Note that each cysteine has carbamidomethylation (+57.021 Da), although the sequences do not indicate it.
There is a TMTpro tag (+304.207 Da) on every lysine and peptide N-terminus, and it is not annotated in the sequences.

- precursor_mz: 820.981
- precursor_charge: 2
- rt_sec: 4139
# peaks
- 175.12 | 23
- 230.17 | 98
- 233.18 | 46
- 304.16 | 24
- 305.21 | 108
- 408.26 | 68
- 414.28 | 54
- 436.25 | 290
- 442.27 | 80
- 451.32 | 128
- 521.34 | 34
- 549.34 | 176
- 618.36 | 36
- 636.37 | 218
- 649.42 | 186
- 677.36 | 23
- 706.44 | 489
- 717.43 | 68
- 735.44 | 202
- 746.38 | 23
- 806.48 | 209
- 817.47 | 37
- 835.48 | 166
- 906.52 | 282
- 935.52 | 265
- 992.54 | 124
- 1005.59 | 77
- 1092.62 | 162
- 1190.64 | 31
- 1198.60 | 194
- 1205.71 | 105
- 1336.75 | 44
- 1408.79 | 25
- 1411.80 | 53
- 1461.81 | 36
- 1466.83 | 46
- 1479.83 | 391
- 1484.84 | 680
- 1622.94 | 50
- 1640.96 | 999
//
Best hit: MISVAEGPTK, near certain
Chemical formula: C60[13C]14H127N13[15N]4O21S | Calculated monoisotopic mass: 1639.9464 Da | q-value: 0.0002 | From protein: MTOR-associated protein MEAK7 (Meak7, A0ABK0LQB5) | Location: 111-120 | Protein's organism: Rattus norvegicus | Neutral mass: 1639.947 Da | Residues whose order the peaks leave open: P8-T9
Peak assignments: y1 +K (451.32); y3 +PT (649.42); y4 +G (706.44); y5 +E (835.48); y6 +A (906.52); y7 +V (1005.59); y8 +S (1092.62); y9 +I (1205.71); b1 +M (436.25); b2 +I (549.34); b3 +S (636.37); b4 +V (735.44); b5 +A (806.48); b6 +E (935.52); b7 +G (992.54); b9 +PT (1190.64); y5-H2O (817.47); b3-H2O (618.36); b4-H2O (717.43); a1 (408.26); a2 (521.34); prec (1640.96); tag ion (305.21)

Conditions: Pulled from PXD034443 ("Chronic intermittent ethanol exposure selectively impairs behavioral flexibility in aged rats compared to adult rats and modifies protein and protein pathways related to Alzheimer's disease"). organism=Rattus norvegicus. The sample: material: hippocampus; time: young adult (8 weeks old at start); tmt mix: ethanol gavage and water gavage rats; fraction: 9. The proteins were cleaved with trypsin. Instrument of acquisition: Q Exactive HF.